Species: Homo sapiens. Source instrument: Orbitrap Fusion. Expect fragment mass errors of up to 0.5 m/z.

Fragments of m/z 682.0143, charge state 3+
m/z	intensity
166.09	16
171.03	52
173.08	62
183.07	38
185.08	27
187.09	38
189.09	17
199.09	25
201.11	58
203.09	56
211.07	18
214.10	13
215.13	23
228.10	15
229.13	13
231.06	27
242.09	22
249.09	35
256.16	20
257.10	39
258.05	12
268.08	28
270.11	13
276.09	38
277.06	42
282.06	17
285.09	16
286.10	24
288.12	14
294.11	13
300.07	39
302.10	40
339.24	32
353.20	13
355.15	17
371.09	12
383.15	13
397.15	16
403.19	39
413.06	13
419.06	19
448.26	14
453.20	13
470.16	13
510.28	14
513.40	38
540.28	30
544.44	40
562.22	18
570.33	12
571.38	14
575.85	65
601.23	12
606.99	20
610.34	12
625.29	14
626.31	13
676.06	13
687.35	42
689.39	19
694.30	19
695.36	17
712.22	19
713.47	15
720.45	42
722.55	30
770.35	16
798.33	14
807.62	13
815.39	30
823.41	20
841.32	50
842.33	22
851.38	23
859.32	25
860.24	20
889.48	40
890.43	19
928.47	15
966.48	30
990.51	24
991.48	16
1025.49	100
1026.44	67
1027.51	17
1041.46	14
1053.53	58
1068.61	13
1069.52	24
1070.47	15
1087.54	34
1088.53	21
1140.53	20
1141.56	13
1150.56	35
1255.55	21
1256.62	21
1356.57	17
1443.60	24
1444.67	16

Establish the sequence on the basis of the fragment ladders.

A precursor at m/z 682.0143 with charge 3+ means a neutral mass of 2043.021 Da.

y ions in order from the C-terminus, measured from water plus a proton (19.018):
y 256.16: +237.14 = unidentified residues
y 403.19: +147.03 = F
y 540.28: +137.09 = H
y 687.35: +147.07 = F
y 815.39: +128.04 = K/Q
y 928.47: +113.08 = L/I
y 1025.49: +97.02 = P
y 1140.53: +115.04 = D
y 1255.55: +115.02 = D
y 1356.57: +101.02 = T
y 1443.60: +87.03 = S
MH+ - last y ion: 600.43 = unidentified residues

Reading the b ions from the N-terminus, with a proton (1.007) as the start:
b2 171.03: +170.02 = a mass that would fit A + V, or G + L/I
b3 302.10: +131.07 = M
b 601.23: +299.13 = a mass that would fit L/I + W

Combined: {170.02}M{299.13}STDDPL(K/Q)FHF{237.14}. These steps give only the mass of each gap. Mass does not tell L from I, so L stands for either.

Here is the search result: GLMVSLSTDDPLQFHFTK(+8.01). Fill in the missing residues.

- GL: calculated 170.106, observed 170.02
- VSL: calculated 299.185, observed 299.13
- TK(+8.01): calculated 237.157, observed 237.14
Calculated mass 2043.023 Da; observed 2043.021 Da.

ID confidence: near certain, 99%
Peak annotations: b2 (171.03), y2 (256.16), b3 (302.10), b4-H2O (383.15), y3 (403.19), b9++ or y11+++ (453.20), b5-H2O (470.16), b10++ (510.28), y8++ (513.40), y4 (540.28), b6 (601.23), prec-H2O+++ (676.06), y5 (687.35), y12++ (722.55), y6-NH3 (798.33), y6 (815.39), y7 (928.47), y8 (1025.49), y8 13C (1026.44), y9 (1140.53), y9 13C (1141.56), y10 (1255.55), y11 (1356.57), y12 (1443.60), y12 13C (1444.67)